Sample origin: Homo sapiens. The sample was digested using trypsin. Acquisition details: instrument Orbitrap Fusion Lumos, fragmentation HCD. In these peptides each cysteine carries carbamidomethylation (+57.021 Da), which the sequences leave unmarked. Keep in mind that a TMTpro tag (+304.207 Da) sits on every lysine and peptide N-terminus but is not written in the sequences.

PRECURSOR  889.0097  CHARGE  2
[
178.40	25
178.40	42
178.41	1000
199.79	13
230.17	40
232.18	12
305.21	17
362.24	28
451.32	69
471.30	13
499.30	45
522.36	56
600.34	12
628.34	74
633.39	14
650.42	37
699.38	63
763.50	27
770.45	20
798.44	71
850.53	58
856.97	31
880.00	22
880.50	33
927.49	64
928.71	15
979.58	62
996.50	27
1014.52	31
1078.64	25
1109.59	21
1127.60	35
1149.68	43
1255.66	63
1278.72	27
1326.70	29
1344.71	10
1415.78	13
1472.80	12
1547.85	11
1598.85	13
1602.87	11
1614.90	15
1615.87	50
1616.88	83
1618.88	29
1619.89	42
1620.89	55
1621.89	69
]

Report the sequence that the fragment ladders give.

Precursor record: m/z 889.0097 | charge 2+ | neutral mass 1776.005 Da.

y series, C-terminal end first, starting from the mass of water plus a proton (19.018):
y1 451.32: +432.30 = K(+304.21)
y2 522.36: +71.04 = A
y3 650.42: +128.06 = Q
y4 763.50: +113.08 = L/I
y5 850.53: +87.03 = S
y6 979.58: +129.05 = E
y7 1078.64: +99.06 = V
y8 1149.68: +71.04 = A
y9 1278.72: +129.04 = E
y10 1415.78: +137.06 = H
Delta (MH+ - last y): 361.23 = G with the terminal +304.21

The b ladder begins at 1.007 (a proton) and is read from the N-terminus:
b1 362.24: +361.23 = G with the terminal +304.21
b2 499.30: +137.06 = H
b3 628.34: +129.04 = E
b4 699.38: +71.04 = A
b5 798.44: +99.06 = V
b6 927.49: +129.05 = E
b7 1014.52: +87.03 = S
b8 1127.60: +113.08 = L/I
b9 1255.66: +128.06 = Q
b10 1326.70: +71.04 = A
MH+ less water exceeds the last b ion by 432.30, corresponding to K(+304.21)

GHEAVESLQAK is the matched peptide, and its calculated mass is 1776.003 Da. The mass differences alone cannot distinguish L from I.

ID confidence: 99%
Matched peaks: b3 (628.34), b5 (798.44), y1 (451.32), b6 (927.49), b9 (1255.66), b4 (699.38), y6 (979.58), y5 (850.53), y2 (522.36), b2 (499.30), y8 (1149.68), y3 (650.42), b8 (1127.60), precursor-17(2+) (880.50), b7 (1014.52), b10 (1326.70), b1 (362.24), b7-18 (996.50), y4 (763.50), y9 (1278.72), y7 (1078.64), precursor-18(2+) (880.00), b8-18 (1109.59), a5 (770.45), cleaved tag (305.21), y3-17 (633.39), y10 (1415.78), a2 (471.30), a3 (600.34)